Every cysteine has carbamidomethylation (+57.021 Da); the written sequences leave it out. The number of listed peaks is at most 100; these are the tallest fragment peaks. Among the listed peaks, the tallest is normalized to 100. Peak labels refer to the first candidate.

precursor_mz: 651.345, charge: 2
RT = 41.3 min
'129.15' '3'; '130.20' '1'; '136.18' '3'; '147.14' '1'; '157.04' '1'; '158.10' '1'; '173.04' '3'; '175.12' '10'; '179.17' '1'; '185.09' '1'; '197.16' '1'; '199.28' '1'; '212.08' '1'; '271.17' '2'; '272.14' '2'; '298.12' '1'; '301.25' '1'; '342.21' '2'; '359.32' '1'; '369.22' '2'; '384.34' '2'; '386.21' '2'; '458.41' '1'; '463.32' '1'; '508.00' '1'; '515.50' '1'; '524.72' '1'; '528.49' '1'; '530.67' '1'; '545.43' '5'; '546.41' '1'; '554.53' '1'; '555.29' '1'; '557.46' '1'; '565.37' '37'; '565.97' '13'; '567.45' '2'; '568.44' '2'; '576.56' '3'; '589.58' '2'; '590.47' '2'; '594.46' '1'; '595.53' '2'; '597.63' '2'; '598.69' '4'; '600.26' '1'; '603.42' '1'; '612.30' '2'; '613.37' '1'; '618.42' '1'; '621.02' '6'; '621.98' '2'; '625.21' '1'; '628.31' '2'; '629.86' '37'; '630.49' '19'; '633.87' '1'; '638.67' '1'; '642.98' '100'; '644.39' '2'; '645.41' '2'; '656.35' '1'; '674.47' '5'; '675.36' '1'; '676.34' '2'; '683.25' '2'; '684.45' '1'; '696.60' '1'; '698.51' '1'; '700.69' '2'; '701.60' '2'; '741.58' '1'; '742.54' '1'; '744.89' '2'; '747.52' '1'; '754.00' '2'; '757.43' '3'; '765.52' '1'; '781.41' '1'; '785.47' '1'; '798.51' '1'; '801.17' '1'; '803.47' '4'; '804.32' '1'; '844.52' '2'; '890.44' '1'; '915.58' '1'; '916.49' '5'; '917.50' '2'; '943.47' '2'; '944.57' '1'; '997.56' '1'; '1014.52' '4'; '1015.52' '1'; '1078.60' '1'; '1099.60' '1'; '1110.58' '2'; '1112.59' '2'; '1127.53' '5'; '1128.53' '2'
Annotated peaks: y1 +R = 175.12, y5 = 545.43, y6 +E = 674.47, y7 +E = 803.47, y8 +L = 916.49, y10 2+ +GR = 565.37, b1 +[Carbamyl]-E = 173.04, b6 = 757.43, b8 +SV = 943.47, b9 +A = 1014.52, b10 +L = 1127.53, y2-NH3 = 271.17, y5 isotope = 546.41, y6 isotope = 675.36, y7 isotope = 804.32, y8 isotope = 917.50, b8 isotope = 944.57, b9 isotope = 1015.52, b10 isotope = 1128.53
Best hit: [Carbamyl]-EGRLEESVALR
Conf.: 75%
Other candidates: something unlisted [25%]
Observed mass: 1300.675 Da

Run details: Source organism: Mus musculus. The peptides come from proteins digested with trypsin. Recorded with HCD fragmentation (instrument: Orbitrap Fusion ETD). The fragment scans are low resolution (about ±0.5 m/z).